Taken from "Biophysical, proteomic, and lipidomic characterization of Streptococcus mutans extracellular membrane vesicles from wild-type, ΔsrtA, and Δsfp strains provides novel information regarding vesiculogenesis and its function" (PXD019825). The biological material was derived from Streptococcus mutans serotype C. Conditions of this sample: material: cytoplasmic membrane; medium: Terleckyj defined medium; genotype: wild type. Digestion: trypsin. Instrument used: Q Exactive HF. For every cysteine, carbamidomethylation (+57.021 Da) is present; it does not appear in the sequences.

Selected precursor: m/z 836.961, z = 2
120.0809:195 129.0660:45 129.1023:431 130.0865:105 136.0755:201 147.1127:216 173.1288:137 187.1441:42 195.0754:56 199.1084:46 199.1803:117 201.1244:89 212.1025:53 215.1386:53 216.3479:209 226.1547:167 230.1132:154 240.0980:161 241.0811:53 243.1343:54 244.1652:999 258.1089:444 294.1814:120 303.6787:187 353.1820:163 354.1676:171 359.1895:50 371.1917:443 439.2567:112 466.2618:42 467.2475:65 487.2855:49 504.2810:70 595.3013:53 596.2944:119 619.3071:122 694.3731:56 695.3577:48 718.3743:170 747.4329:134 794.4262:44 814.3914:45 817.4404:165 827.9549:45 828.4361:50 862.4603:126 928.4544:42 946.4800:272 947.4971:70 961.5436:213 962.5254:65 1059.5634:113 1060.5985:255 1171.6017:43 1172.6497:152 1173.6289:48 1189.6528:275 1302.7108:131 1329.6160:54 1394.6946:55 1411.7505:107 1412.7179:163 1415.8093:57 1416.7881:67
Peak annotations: 147.11 y(1)+; 244.17 y(2)+; 359.19 y(3)+; 487.29 y(4)+; 747.43 y(6)+; 862.46 y(7)+; 961.54 y(8)+; 1060.60 y(9)+; 1189.65 y(10)+; 1302.71 y(11)+; 1415.81 y(12)+; 258.11 b(2)+; 371.19 b(3)+; 129.10 y(1)-H2O+; 130.09 y(1)-NH3+; 226.15 y(2)-H2O+; 240.10 b(2)-H2O+; 241.08 b(2)-NH3+; 353.18 b(3)-H2O+; 354.17 b(3)-NH3+; 466.26 b(4)-H2O+; 467.25 b(4)-NH3+; 595.30 b(5)-H2O+; 596.29 b(5)-NH3+; 694.37 b(6)-H2O+; 695.36 b(6)-NH3+; 794.43 b(7)-NH3+; 1411.75 b(12)-H2O+; 1412.72 b(12)-NH3+; 230.11 a(2)+; 827.95 prec-H2O++; 828.44 prec-NH3++; 215.14 EL-CO internal; 243.13 EL internal; 504.28 DFLK internal; 120.08 imm F
Possible peptides: {"QELIEVVDFLKDPK": "very high, 99%"}
PTMs: none
Calculated monoisotopic mass: 1671.9083 Da
Intensity explained: 67%
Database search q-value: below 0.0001
Taxon: Streptococcus mutans